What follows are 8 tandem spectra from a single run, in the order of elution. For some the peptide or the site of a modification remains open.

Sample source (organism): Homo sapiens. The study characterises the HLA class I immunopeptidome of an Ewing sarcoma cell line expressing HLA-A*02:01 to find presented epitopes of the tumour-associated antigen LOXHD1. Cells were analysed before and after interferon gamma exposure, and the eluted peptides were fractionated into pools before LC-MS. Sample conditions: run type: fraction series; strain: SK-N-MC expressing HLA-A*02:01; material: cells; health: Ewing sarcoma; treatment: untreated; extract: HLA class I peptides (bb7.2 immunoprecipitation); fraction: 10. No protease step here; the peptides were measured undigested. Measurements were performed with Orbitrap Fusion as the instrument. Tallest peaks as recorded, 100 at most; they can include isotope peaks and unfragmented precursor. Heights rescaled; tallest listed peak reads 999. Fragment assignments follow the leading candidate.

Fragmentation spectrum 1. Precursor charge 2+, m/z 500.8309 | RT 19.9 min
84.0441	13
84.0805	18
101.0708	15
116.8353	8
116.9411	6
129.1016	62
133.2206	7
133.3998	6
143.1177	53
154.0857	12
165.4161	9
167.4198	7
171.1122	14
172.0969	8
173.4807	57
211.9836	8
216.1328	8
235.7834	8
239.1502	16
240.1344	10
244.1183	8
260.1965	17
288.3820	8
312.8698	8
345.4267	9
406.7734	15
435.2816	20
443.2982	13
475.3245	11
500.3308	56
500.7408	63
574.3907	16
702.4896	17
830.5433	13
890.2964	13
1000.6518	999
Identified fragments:
260.1965,y2 +KL
475.3245,y4 +SK
574.3907,y5 +V
702.4896,y6 +K
830.5433,y7 +Q
171.1122,b2 +AV
435.2816,b8++
406.7734,y7-H2O++
143.1177,a2
1000.6518,parent
84.0441,immonium Q-NH3
84.0805,immonium K-NH3
101.0708,immonium Q
Assignment: AVQKVSKKL (very likely)
Explained intensity: 75%; Measured neutral mass: 999.647 Da

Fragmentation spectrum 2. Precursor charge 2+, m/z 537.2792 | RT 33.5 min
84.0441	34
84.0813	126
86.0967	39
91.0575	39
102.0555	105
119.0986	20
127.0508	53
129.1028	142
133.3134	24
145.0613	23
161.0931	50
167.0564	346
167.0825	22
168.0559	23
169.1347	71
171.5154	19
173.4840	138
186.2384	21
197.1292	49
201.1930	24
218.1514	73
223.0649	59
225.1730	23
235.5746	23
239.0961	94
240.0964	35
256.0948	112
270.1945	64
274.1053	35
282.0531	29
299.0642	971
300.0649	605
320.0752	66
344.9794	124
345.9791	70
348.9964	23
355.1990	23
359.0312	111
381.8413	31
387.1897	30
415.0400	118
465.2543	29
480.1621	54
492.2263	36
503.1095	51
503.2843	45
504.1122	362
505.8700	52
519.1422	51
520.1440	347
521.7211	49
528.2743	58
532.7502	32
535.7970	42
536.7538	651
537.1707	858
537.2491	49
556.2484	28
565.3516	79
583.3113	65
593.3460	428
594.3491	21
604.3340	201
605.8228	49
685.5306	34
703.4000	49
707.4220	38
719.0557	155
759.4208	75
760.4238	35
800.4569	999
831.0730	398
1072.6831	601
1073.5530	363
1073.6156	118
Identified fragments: none
Assignment: none found
Measured neutral mass: 1072.544 Da

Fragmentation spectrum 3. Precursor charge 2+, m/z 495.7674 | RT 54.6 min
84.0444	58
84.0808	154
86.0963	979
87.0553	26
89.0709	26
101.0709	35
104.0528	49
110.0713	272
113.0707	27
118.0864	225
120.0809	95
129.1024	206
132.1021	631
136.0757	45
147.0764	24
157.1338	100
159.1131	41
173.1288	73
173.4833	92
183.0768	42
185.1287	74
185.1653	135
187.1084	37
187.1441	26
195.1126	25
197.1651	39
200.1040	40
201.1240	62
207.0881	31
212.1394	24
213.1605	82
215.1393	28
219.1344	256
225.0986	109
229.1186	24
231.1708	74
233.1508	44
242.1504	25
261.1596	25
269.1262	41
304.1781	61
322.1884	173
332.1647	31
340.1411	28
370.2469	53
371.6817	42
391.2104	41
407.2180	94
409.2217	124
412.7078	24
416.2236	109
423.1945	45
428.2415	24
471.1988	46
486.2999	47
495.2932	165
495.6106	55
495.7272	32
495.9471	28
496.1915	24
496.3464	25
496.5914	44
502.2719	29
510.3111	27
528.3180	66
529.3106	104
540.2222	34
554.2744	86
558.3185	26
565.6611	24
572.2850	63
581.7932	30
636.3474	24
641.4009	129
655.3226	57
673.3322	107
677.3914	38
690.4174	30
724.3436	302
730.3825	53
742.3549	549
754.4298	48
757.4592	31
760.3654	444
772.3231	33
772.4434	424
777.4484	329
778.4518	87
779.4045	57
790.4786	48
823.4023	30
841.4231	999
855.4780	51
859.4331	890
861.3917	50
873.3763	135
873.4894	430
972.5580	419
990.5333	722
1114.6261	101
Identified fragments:
132.1021,y1 +L
231.1708,y2 +V
185.1287,b2 +AL
322.1884,b3 +H
409.2217,b4 +S
572.2850,b5 +Y
673.3322,b6 +T
760.3654,b7 +S
859.4331,b8 +V
213.1605,y2-H2O
304.1781,b3-H2O
391.2104,b4-H2O
554.2744,b5-H2O
655.3226,b6-H2O
742.3549,b7-H2O
371.6817,b7-H2O++
841.4231,b8-H2O
157.1338,a2
990.5333,parent
159.1131,internal SV-CO
187.1084,internal SV
207.0881,internal HS-H2O
225.0986,internal HS
86.0963,immonium L/I
110.0713,immonium H
136.0757,immonium Y
Assignment: ALHSYTSVL (near certain)
Explained intensity: 53%; Measured neutral mass: 989.520 Da

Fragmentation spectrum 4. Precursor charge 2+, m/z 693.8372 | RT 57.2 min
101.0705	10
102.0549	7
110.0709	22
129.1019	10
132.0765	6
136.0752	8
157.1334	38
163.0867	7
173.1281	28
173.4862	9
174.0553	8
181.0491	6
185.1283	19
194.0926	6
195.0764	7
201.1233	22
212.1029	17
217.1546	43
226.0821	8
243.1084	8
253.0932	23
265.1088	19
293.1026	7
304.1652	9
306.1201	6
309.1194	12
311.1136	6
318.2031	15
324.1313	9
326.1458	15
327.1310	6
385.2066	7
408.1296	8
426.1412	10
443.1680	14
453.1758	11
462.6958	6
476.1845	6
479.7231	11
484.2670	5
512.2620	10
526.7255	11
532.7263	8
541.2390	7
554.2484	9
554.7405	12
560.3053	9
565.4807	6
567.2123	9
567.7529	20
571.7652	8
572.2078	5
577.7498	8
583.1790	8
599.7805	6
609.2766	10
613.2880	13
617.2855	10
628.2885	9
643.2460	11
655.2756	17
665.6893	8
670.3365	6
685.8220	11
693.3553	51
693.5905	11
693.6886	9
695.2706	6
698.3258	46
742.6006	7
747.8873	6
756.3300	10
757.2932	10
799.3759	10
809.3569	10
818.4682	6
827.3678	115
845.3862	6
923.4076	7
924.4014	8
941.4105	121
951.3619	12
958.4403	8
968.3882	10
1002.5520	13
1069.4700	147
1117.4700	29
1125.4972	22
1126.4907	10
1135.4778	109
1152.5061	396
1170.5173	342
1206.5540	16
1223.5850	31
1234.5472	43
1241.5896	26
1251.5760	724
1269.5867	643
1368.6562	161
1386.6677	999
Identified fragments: none
Assignment: unknown
Measured neutral mass: 1385.660 Da

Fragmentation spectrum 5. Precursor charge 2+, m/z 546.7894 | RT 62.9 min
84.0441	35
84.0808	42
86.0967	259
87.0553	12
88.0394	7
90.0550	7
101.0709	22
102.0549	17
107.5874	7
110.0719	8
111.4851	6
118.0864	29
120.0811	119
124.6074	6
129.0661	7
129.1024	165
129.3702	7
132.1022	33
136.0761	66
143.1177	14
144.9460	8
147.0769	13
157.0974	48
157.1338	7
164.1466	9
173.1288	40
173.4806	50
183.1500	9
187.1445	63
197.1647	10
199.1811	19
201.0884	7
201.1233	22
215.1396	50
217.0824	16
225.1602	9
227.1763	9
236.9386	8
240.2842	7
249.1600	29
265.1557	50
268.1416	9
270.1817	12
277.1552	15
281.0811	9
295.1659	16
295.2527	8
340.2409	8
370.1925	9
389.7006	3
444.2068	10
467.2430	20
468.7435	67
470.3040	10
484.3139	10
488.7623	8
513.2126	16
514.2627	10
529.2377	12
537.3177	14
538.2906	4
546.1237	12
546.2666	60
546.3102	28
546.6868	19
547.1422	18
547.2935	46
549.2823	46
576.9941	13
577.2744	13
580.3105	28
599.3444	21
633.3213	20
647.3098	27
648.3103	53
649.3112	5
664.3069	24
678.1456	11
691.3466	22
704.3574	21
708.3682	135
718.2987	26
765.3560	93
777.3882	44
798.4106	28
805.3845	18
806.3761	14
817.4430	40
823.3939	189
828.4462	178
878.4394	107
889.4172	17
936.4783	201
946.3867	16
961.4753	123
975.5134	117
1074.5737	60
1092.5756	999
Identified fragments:
132.1022,y1 +L
295.1659,y2 +Y
580.3105,y4 +RE
708.3682,y5 +Q
823.3939,y6 +D
936.4783,y7 +L
468.7435,y7++
157.0974,b2 +GV
270.1817,b3 +L
798.4106,b7
961.4753,b8 +Y
277.1552,y2-H2O
691.3466,y5-NH3
805.3845,y6-H2O
806.3761,y6-NH3
129.1024,a2
1092.5756,parent
529.2377,internal DQRE
577.2744,internal QREY
84.0441,immonium E-H2O
86.0967,immonium L/I
88.0394,immonium D
101.0709,immonium Q
102.0549,immonium E
136.0761,immonium Y
Assignment: GVLDQREYL (near certain)
Explained intensity: 56%; Measured neutral mass: 1091.564 Da

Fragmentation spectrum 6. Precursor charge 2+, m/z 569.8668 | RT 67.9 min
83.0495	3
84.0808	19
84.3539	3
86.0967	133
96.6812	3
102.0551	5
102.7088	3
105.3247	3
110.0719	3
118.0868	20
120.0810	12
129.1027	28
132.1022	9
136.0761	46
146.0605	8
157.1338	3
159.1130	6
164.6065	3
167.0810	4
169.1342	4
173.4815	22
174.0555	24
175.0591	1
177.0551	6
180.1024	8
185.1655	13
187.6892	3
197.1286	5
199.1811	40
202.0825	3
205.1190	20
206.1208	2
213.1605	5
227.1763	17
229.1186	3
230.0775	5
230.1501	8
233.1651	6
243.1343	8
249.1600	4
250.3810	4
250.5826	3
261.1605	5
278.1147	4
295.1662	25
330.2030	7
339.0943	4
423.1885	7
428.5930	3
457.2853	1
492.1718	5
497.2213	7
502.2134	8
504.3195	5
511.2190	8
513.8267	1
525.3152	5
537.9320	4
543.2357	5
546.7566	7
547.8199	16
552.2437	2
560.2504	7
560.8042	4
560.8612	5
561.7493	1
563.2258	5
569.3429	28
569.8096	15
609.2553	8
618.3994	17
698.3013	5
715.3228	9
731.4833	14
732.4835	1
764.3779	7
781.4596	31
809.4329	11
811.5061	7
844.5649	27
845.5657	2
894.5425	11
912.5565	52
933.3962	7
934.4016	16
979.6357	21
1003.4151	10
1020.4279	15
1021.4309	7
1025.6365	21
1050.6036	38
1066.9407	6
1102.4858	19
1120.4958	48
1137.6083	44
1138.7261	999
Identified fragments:
132.1022,y1 +L
295.1662,y2 +Y
811.5061,y6
912.5565,y7 +T
1025.6365,y8 +L
227.1763,b2 +LL
731.4833,b6
844.5649,b7 +I
504.3195,b8++ +Y
894.5425,y7-H2O
199.1811,a2
560.8612,parent-H2O++
1138.7261,parent
84.0808,immonium K-NH3
86.0967,immonium L/I
120.0810,immonium F
136.0761,immonium Y
732.4835,b6 isotope
845.5657,b7 isotope
Assignment: LLTKKFIYL (very likely)
Explained intensity: 66%; Measured neutral mass: 1137.719 Da

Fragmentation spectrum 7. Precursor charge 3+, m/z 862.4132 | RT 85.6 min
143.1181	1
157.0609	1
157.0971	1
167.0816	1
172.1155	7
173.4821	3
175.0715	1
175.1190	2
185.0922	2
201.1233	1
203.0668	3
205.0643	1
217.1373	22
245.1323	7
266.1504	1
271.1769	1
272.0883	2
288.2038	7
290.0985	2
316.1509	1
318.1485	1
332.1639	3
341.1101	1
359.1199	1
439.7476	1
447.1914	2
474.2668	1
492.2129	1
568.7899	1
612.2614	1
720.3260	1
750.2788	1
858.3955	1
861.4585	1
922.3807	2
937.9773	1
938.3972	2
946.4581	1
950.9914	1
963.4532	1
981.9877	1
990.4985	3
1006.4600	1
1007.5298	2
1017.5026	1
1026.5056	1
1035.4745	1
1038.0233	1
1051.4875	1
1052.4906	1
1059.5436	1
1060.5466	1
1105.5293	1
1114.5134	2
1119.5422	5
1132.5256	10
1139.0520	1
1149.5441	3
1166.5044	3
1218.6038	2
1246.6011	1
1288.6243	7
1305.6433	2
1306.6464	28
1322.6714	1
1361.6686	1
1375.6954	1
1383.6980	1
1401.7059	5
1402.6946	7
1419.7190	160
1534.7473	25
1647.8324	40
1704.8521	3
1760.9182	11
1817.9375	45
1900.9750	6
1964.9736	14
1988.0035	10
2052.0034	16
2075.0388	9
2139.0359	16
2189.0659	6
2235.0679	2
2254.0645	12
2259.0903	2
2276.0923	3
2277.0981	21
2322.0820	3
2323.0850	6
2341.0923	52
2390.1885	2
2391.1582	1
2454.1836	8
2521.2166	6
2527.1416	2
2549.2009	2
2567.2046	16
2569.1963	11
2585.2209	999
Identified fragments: none
Assignment: none found
Measured neutral mass: 2584.218 Da

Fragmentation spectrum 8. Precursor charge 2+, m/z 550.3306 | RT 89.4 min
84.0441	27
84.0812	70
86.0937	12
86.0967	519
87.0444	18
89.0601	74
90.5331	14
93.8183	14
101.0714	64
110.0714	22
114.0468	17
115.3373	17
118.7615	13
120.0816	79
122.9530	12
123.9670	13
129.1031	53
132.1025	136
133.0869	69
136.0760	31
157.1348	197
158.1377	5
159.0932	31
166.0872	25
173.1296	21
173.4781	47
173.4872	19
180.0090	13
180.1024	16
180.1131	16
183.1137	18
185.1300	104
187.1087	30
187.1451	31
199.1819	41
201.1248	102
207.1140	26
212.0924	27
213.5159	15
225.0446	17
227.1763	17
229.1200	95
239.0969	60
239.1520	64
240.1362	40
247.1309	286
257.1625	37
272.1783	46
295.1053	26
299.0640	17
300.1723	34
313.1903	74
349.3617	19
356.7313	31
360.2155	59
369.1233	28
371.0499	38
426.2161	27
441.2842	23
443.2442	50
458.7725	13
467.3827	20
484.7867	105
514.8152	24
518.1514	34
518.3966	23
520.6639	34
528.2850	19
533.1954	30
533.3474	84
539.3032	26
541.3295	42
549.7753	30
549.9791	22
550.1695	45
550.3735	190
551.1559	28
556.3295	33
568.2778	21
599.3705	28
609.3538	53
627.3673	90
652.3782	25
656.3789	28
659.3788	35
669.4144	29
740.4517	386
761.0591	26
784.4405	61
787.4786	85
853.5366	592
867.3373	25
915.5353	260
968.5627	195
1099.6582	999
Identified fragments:
132.1025,y1 +L
247.1309,y2 +D
360.2155,y3 +I
659.3788,y5 +WI
787.4786,y6 +K
915.5353,y7 +Q
514.8152,y8++ +L
185.1300,b2 +AL
313.1903,b3 +Q
441.2842,b4 +K
627.3673,b5 +W
740.4517,b6 +I
853.5366,b7 +I
968.5627,b8 +D
484.7867,b8++
229.1200,y2-H2O
609.3538,b5-H2O
157.1348,a2
599.3705,a5
541.3295,parent-H2O++
1099.6582,parent
199.1819,internal II-CO
227.1763,internal II
257.1625,internal QK
272.1783,internal WI-CO
300.1723,internal WI
443.2442,internal QKW
528.2850,internal WIID
556.3295,internal LQKW
84.0441,immonium Q-NH3
84.0812,immonium K-NH3
86.0967,immonium L/I
101.0714,immonium Q
159.0932,immonium W
158.1377,a2 isotope
Assignment: ALQKWIIDL (near certain)
Explained intensity: 71%; Measured neutral mass: 1098.647 Da